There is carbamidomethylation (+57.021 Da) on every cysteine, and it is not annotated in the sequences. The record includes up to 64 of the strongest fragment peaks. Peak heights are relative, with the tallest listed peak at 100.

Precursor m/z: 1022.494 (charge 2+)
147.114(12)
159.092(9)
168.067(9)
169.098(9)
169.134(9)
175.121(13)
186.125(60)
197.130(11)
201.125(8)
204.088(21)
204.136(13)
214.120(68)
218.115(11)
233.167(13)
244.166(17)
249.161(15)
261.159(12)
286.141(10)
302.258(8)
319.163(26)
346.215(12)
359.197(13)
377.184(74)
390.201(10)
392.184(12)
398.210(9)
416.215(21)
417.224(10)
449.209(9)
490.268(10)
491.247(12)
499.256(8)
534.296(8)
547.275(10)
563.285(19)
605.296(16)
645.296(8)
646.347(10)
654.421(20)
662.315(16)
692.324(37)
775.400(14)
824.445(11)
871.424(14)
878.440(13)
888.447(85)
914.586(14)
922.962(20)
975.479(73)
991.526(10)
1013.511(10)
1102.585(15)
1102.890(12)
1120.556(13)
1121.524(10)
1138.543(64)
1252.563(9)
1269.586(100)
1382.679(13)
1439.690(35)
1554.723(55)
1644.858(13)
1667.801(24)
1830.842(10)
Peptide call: NVYIN[+0.9840]GIMYSPVSNTNEK
Reliability: near certain, 99%
Calculated monoisotopic mass: 2042.9619 Da; Explained intensity: 66%; Cleavages seen: 14 of 17; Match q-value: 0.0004; Protein match: Alpha-2-macroglobulin (A2M, F6RI47); Residues: 649-666; Organism: Equus caballus; Stretches of unproven order: N1-V2, P11-V12, N16-E17
Assignments: 147.114 -> y1 | 169.134 -> int. PV-CO | 186.125 -> a2 | 197.130 -> int. PV | 214.120 -> b2 | 286.141 -> int. IN[+0.9840]G | 377.184 -> b3 | 390.201 -> y3 | 392.184 -> int. YIN[+0.9840] | 449.209 -> int. YIN[+0.9840]G | 490.268 -> b4 | 491.247 -> y4 | 499.256 -> int. PVSNT | 605.296 -> b5 | 645.296 -> b6-NH3 | 662.315 -> b6 | 692.324 -> y6 | 775.400 -> b7 | 871.424 -> y8-NH3 | 888.447 -> y8 | 975.479 -> y9 | 1121.524 -> y10-NH3 | 1138.543 -> y10 | 1252.563 -> y11-NH3 | 1269.586 -> y11 | 1382.679 -> y12 | 1439.690 -> b13 | 1554.723 -> y14 | 1667.801 -> y15

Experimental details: The sample material stems from Equus caballus. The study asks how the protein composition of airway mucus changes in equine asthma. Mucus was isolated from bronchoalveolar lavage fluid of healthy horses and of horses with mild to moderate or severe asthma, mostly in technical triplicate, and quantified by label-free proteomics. Digest: trypsin. Measured on Q Exactive HF (HCD).